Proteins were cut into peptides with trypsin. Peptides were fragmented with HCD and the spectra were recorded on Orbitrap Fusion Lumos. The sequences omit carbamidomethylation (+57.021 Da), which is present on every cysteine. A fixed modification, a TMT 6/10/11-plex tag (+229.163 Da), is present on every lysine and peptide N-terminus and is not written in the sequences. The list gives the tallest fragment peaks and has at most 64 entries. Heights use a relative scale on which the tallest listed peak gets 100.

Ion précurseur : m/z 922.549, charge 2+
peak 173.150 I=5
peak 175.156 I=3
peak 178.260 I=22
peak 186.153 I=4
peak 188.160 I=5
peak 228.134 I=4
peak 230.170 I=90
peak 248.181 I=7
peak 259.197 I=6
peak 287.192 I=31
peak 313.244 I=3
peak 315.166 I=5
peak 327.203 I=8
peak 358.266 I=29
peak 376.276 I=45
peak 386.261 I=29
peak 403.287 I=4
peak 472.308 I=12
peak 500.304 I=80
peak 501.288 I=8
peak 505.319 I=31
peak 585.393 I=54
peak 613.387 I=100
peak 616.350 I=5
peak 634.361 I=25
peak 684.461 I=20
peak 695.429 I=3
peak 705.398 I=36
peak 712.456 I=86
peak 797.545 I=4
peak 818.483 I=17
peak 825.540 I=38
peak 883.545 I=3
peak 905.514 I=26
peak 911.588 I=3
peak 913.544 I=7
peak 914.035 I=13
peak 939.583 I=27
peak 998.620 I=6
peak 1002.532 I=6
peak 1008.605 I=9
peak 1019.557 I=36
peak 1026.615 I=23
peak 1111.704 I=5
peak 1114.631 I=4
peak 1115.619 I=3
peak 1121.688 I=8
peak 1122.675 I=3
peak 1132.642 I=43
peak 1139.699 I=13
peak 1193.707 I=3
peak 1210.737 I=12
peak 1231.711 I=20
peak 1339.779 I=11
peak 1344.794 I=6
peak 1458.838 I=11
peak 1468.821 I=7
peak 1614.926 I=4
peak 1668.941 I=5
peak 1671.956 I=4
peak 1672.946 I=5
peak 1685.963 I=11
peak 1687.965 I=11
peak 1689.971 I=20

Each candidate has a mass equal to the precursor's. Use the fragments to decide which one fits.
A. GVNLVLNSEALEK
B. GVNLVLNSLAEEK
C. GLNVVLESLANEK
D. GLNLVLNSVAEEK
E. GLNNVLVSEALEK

GVNLVLNSLAEEK (B).

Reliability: very high
Fragment assignments:
ion	m/z
internal NL	228.134
intact tag	230.170
a1+	259.197
b1+	287.192
internal LNS	315.166
internal VNL	327.203
a2+	358.266
y1+	376.276
b2+	386.261
a3+	472.308
b3+	500.304
y2+	505.319
a4+	585.393
b4+	613.387
y3-H2O+	616.350
y3+	634.361
a5+	684.461
b5-NH3+	695.429
y4+	705.398
b5+	712.456
a6+	797.545
y5+	818.483
b6+	825.540
y6+	905.514
a7+	911.588
precursor-H2O++	913.544
precursor-NH3++	914.035
b7+	939.583
a8+	998.620
y7-NH3+	1002.532
b8-H2O+	1008.605
y7+	1019.557
b8+	1026.615
a9+	1111.704
y8-H2O+	1114.631
y8-NH3+	1115.619
b9-H2O+	1121.688
b9-NH3+	1122.675
y8+	1132.642
b9+	1139.699
b10-NH3+	1193.707
b10+	1210.737
y9+	1231.711
b11+	1339.779
y10+	1344.794
y11+	1458.838
b12+	1468.821